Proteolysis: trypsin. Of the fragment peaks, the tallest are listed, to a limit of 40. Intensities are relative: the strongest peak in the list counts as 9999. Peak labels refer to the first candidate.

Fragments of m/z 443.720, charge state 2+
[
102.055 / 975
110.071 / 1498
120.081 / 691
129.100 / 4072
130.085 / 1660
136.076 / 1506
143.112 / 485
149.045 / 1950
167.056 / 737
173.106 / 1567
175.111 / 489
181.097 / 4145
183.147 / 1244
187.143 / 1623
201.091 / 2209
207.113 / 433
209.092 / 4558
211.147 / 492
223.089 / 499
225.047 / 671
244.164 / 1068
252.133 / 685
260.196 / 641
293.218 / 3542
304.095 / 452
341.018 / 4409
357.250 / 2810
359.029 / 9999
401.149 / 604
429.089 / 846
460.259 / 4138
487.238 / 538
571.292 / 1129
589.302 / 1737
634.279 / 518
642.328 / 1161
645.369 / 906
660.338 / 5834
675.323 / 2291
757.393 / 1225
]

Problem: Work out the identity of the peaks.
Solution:
260.196 y2 +IK
357.250 y3 +P
460.259 y4 +C
589.302 y5 +E
660.338 y6 +A
757.393 y7 +P
130.085 y1-17
571.292 y5-18
642.328 y6-18
209.092 b2-18
102.055 a1
304.095 int(AEC)
401.149 int(PAEC)

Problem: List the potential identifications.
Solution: EPAECPIK
Probability: 0.99